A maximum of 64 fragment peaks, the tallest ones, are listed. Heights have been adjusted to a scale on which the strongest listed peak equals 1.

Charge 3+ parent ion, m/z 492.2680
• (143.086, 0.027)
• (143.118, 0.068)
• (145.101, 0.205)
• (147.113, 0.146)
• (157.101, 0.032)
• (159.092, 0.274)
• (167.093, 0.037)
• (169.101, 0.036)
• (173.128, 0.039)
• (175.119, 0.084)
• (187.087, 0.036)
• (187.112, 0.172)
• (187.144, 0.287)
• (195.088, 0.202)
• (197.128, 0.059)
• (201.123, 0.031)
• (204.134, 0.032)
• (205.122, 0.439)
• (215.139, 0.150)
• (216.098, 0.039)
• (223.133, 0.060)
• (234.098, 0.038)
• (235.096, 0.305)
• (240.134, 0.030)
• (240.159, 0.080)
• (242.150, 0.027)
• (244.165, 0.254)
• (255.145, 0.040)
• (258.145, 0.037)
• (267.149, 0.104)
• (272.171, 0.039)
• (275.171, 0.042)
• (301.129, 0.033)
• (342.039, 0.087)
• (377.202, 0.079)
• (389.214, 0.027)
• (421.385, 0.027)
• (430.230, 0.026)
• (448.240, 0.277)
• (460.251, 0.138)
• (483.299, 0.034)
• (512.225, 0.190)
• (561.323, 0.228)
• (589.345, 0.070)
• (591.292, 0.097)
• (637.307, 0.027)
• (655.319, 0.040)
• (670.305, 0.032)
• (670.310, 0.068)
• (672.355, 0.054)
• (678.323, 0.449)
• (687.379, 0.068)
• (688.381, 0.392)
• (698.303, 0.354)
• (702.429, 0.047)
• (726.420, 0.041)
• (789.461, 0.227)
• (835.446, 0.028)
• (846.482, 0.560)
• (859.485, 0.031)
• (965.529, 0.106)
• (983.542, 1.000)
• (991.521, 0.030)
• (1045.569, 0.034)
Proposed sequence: TLSQWGLQIATEK (prob. 0.99)
Mods: none
Molecular formula: C66H107N17O21
Error: -0.4 ppm
Bonds covered: 8 of 12
Observed mass: 1473.782 Da
Order not shown by the fragments: S3-Q4, G6-Q8, T11-E12
Labelled peaks:
• (143.086, 0.027) "n/a"
• (143.118, 0.068) "n/a"
• (145.101, 0.205) "n/a"
• (147.113, 0.146) "y1"
• (157.101, 0.032) "n/a"
• (159.092, 0.274) "Imm-W"
• (167.093, 0.037) "n/a"
• (169.101, 0.036) "n/a"
• (173.128, 0.039) "n/a"
• (175.119, 0.084) "n/a"
• (187.087, 0.036) "n/a"
• (187.112, 0.172) "n/a"
• (187.144, 0.287) "a2"
• (195.088, 0.202) "n/a"
• (197.128, 0.059) "b2-H2O"
• (201.123, 0.031) "n/a"
• (204.134, 0.032) "n/a"
• (205.122, 0.439) "n/a"
• (215.139, 0.150) "b2"
• (216.098, 0.039) "n/a"
• (223.133, 0.060) "n/a"
• (234.098, 0.038) "n/a"
• (235.096, 0.305) "n/a"
• (240.134, 0.030) "n/a"
• (240.159, 0.080) "n/a"
• (242.150, 0.027) "n/a"
• (244.165, 0.254) "n/a"
• (255.145, 0.040) "n/a"
• (258.145, 0.037) "y2-H2O"
• (267.149, 0.104) "n/a"
• (272.171, 0.039) "n/a"
• (275.171, 0.042) "n/a"
• (301.129, 0.033) "n/a"
• (342.039, 0.087) "n/a"
• (377.202, 0.079) "y3"
• (389.214, 0.027) "n/a"
• (421.385, 0.027) "n/a"
• (430.230, 0.026) "b4"
• (448.240, 0.277) "y4"
• (460.251, 0.138) "n/a"
• (483.299, 0.034) "n/a"
• (512.225, 0.190) "n/a"
• (561.323, 0.228) "y5"
• (589.345, 0.070) "n/a"
• (591.292, 0.097) "n/a"
• (637.307, 0.027) "n/a"
• (655.319, 0.040) "b6-H2O"
• (670.305, 0.032) "n/a"
• (670.310, 0.068) "n/a"
• (672.355, 0.054) "y6-NH3"
• (678.323, 0.449) "n/a"
• (687.379, 0.068) "y12++"
• (688.381, 0.392) "n/a"
• (698.303, 0.354) "n/a"
• (702.429, 0.047) "n/a"
• (726.420, 0.041) "n/a"
• (789.461, 0.227) "n/a"
• (835.446, 0.028) "n/a"
• (846.482, 0.560) "n/a"
• (859.485, 0.031) "y8"
• (965.529, 0.106) "n/a"
• (983.542, 1.000) "n/a"
• (991.521, 0.030) "n/a"
• (1045.569, 0.034) "y9"

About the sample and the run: Source organism: Mus musculus. Sample details: material: RNA pull-down eluate from differentiated neuronal cell lysate; extract: desthiobiotinylated RNA affinity purification. The peptides result from digestion with trypsin. Which instrument? Q Exactive HF. The software merged each recognised isotope cluster into one peak at charge 1.